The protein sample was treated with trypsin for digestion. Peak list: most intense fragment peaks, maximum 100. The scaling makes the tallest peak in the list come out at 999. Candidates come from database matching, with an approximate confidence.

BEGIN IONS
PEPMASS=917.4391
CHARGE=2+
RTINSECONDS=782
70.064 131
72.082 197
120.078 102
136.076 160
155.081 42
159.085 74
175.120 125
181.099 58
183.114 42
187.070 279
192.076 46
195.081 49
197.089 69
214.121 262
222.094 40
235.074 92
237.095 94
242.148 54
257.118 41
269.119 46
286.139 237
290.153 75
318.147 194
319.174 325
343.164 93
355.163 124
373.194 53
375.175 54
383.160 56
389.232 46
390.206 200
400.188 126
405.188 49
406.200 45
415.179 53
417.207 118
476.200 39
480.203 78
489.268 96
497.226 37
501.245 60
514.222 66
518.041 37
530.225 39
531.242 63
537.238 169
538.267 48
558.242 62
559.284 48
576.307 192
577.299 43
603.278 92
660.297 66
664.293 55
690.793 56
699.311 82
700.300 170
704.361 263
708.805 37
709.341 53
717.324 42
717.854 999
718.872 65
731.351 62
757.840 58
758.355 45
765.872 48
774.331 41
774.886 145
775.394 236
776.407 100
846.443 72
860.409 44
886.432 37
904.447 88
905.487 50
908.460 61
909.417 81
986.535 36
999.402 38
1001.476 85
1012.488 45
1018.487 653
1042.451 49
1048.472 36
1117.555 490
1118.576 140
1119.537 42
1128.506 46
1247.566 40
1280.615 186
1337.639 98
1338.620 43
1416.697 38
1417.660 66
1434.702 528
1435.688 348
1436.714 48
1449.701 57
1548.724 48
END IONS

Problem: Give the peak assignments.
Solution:
175.120 → y(1)
319.174 → y(3)
390.206 → y(4)
489.268 → y(5)
576.307 → y(6)
704.361 → y(7)
775.394 → y(8)
904.447 → y(9)
1018.487 → y(10)
1117.555 → y(11)
559.284 → y(11)++
1280.615 → y(12)
1337.639 → y(13)
1434.702 → y(14)
717.854 → y(14)++
1548.724 → y(15)
774.886 → y(15)++
187.070 → b(2)
286.139 → b(3)
400.188 → b(4)
497.226 → b(5)
717.324 → b(7)
373.194 → y(4)-NH3
758.355 → y(8)-NH3
886.432 → y(9)-H2O
1001.476 → y(10)-NH3
501.245 → y(10)-NH3++
660.297 → y(13)-H2O++
1416.697 → y(14)-H2O
1417.660 → y(14)-NH3
709.341 → y(14)-NH3++
765.872 → y(15)-H2O++
383.160 → b(4)-NH3
480.203 → b(5)-NH3
537.238 → b(6)-NH3
699.311 → b(7)-H2O
700.300 → b(7)-NH3
1042.451 → b(10)-NH3
908.460 → parent-H2O++
155.081 → internal-PG
214.121 → internal-VN
269.119 → internal-NPG
318.147 → internal-PGY
343.164 → internal-EVN
417.207 → internal-PGYV
70.064 → imm. P
72.082 → imm. V
136.076 → imm. Y
776.407 → y(8) M+1
1118.576 → y(11) M+1
1435.688 → y(14) M+1
1436.714 → y(14) M+2

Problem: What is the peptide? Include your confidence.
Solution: GEVNPGYVNEAQSVAGSR
Estimated confidence: confident

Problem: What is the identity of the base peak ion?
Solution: Ion: y(14)++. m/z: 717.854. Corresponds to the last 14 residues (PGYVNEAQSVAGSR), charge 2+.

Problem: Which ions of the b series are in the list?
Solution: b2, b3, b4, b5 and b7.

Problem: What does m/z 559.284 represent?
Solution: Identity of m/z 559.284: y(11)++ - the last 11 residues (VNEAQSVAGSR), charge 2+.